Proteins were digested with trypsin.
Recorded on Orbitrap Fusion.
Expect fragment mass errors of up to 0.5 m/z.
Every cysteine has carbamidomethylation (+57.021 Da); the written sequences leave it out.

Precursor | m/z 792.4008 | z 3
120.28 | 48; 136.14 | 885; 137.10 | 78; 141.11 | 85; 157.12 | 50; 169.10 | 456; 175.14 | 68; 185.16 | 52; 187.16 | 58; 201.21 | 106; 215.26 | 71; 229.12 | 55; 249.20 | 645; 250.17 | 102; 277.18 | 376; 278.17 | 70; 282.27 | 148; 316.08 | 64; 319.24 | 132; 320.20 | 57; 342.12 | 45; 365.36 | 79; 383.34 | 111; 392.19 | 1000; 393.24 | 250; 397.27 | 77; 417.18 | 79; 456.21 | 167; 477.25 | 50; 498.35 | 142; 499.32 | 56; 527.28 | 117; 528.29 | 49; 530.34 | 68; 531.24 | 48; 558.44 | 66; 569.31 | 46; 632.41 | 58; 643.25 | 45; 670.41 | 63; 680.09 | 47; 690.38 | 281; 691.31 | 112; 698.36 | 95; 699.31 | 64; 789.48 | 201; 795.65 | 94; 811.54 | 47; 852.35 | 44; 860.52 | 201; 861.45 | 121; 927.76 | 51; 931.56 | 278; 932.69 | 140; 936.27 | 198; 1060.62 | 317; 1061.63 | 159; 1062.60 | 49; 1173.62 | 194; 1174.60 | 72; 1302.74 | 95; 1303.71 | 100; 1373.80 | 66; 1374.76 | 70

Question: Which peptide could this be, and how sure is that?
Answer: YLDLPAITDAEIEAAVYAHGSR
Probability correct: 99%

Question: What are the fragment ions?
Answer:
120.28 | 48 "?"; 136.14 | 885 "immonium Y"; 137.10 | 78 "?"; 141.11 | 85 "?"; 157.12 | 50 "y1-H2O"; 169.10 | 456 "?"; 175.14 | 68 "y1"; 185.16 | 52 "?"; 187.16 | 58 "?"; 201.21 | 106 "?"; 215.26 | 71 "?"; 229.12 | 55 "?"; 249.20 | 645 "a2"; 250.17 | 102 "?"; 277.18 | 376 "b2"; 278.17 | 70 "?"; 282.27 | 148 "?"; 316.08 | 64 "?"; 319.24 | 132 "y3"; 320.20 | 57 "?"; 342.12 | 45 "?"; 365.36 | 79 "?"; 383.34 | 111 "?"; 392.19 | 1000 "b3"; 393.24 | 250 "b3 isotope"; 397.27 | 77 "?"; 417.18 | 79 "?"; 456.21 | 167 "y4"; 477.25 | 50 "?"; 498.35 | 142 "?"; 499.32 | 56 "?"; 527.28 | 117 "y5"; 528.29 | 49 "y5 isotope"; 530.34 | 68 "?"; 531.24 | 48 "?"; 558.44 | 66 "?"; 569.31 | 46 "?"; 632.41 | 58 "?"; 643.25 | 45 "?"; 670.41 | 63 "?"; 680.09 | 47 "?"; 690.38 | 281 "y6"; 691.31 | 112 "y6 isotope"; 698.36 | 95 "?"; 699.31 | 64 "?"; 789.48 | 201 "y7"; 795.65 | 94 "y15^2"; 811.54 | 47 "?"; 852.35 | 44 "?"; 860.52 | 201 "y8"; 861.45 | 121 "y8 isotope"; 927.76 | 51 "?"; 931.56 | 278 "y9"; 932.69 | 140 "y9 isotope"; 936.27 | 198 "y18^2"; 1060.62 | 317 "y10"; 1061.63 | 159 "y10 isotope"; 1062.60 | 49 "?"; 1173.62 | 194 "y11"; 1174.60 | 72 "y11 isotope"; 1302.74 | 95 "y12"; 1303.71 | 100 "?"; 1373.80 | 66 "y13"; 1374.76 | 70 "y13 isotope"